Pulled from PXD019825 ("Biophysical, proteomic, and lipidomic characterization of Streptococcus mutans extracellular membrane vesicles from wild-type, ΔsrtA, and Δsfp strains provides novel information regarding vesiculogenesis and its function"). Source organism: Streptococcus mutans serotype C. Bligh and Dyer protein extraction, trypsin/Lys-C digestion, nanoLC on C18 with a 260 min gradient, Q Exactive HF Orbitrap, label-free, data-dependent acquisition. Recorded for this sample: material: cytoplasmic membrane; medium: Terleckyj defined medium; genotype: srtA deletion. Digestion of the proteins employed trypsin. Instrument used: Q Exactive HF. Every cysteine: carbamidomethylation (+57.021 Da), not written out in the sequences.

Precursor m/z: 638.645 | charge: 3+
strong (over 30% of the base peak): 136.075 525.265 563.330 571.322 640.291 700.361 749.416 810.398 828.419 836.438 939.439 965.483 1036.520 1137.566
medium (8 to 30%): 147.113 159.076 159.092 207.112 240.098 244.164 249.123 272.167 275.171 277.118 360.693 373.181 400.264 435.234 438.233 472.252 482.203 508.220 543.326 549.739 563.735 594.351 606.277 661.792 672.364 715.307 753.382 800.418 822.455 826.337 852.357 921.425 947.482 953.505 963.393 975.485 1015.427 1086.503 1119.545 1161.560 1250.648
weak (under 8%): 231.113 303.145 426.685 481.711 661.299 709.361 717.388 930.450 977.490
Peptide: TDRVVEQFEGLDSYGAK (99%)
Modifications: none
Formula: C83H128N22O30
Calculated mass: 1912.9167 Da
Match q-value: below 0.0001
Residues the ladder does not order: T1-R3, G15-A16
Peak assignments: 147.113 (y_1) | 275.171 (y_3) | 438.233 (y_4) | 525.265 (y_5) | 640.291 (y_6) | 753.382 (y_7) | 810.398 (y_8) | 939.439 (y_9) | 1086.503 (y_10) | 373.181 (b_3) | 472.252 (b_4) | 571.322 (b_5) | 700.361 (b_6) | 828.419 (b_7) | 975.485 (b_8) | 1161.560 (b_10) | 921.425 (y_9-H2O) | 543.326 (a_5) | 672.364 (a_6) | 800.418 (a_7) | 249.123 (internal FE-CO) | 277.118 (internal FE) | 136.075 (imm(Y))
Probable co-eluting peptide: SAQSFEHVDHYLTAESWYRPK, charge 4, m/z 638.56; its peaks: 159.076 (b_2) | 244.164 (y_2) | 400.264 (y_3) | 563.330 (y_4) | 836.438 (y_6) | 965.483 (y_7) | 1036.520 (y_8) | 1137.566 (y_9) | 1250.648 (y_10)